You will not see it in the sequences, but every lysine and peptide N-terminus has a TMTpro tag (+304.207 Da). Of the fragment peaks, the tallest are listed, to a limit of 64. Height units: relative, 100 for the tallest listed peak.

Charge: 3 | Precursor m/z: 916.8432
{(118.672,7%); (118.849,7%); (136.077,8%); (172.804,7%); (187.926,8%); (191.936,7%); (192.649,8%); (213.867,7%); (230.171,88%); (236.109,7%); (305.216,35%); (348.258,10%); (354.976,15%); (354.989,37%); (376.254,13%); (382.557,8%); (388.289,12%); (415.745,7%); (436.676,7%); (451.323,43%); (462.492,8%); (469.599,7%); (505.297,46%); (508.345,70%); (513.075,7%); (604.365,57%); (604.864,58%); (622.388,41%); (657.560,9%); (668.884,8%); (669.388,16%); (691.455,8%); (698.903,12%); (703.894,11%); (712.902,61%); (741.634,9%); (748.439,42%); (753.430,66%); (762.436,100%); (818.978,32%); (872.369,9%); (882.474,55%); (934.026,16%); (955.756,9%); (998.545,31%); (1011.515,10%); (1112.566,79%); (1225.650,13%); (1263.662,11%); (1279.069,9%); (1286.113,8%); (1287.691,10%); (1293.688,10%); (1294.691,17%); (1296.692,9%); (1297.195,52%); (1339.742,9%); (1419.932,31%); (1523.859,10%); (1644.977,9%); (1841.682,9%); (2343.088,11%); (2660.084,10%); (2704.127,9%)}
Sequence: AEVGKDESVITEEMNGK - 0.99
Error: +8.9 ppm | Source protein: Band 4.1-like protein 2 (Epb41l2, O70318) | Taxon: Mus musculus | Observed mass: 2747.508 Da
Fragment ions:
* 451.32 = y_1
* 508.35 = y_2
* 622.39 = y_3
* 753.43 = y_4
* 882.47 = y_5
* 1011.52 = y_6
* 1112.57 = y_7
* 1225.65 = y_8
* 376.25 = b_1
* 505.30 = b_2
* 604.37 = b_3
* 604.86 = b_6^2+
* 669.39 = b_7^2+
* 712.90 = b_8^2+
* 1523.86 = b_9
* 762.44 = b_9^2+
* 818.98 = b_10^2+
* 934.03 = b_12^2+
* 998.55 = b_13^2+
* 703.89 = b_8-18^2+
* 348.26 = a_1
* 305.22 = whole tag

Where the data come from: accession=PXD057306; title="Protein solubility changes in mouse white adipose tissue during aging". Organism(s): Mus musculus. Experimental condition: run type: fraction series; material: white adipose tissue; fraction: basic pH reverse phase fraction 19. The enzyme used for digestion was trypsin. Instrument: Q Exactive HF, HCD.